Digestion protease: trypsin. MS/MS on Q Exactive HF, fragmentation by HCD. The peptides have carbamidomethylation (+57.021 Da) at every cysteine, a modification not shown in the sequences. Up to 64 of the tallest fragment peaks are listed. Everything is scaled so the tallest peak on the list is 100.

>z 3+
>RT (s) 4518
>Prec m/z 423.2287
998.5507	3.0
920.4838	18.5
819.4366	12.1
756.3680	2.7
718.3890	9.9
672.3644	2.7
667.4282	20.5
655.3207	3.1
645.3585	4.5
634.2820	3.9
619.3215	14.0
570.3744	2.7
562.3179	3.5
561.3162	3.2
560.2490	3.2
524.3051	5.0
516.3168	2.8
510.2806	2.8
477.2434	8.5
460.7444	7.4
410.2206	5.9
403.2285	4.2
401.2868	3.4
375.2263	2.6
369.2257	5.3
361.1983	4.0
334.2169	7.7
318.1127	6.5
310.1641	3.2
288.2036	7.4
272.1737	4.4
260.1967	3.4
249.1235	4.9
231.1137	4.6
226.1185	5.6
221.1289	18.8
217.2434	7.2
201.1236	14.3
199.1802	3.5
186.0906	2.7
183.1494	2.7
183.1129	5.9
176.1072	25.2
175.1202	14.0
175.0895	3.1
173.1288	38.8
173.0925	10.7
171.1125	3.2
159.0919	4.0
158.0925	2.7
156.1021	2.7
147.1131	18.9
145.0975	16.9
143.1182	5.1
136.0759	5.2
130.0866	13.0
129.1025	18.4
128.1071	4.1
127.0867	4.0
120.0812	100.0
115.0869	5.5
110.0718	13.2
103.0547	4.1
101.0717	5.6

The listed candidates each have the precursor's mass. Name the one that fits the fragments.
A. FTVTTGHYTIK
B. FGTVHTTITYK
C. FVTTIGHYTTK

FTVTTGHYTIK, candidate A. Count of matched b and y ions: 10 for A, 2 for B and 6 for C.

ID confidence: 99%
Labelled peaks: 110.07 = H immonium, 120.08 = F immonium, 129.10 = y1-18, 130.09 = y1-17, 136.08 = Y immonium, 147.11 = y1, 173.13 = int TV-28, 183.11 = int TV-18, 201.12 = int TV, 221.13 = a2, 231.11 = b2-18, 249.12 = b2, 260.20 = y2, 410.22 = y7^2, 460.74 = y8^2, 510.28 = y9^2, 524.31 = y4, 718.39 = y6, 819.44 = y7, 920.48 = y8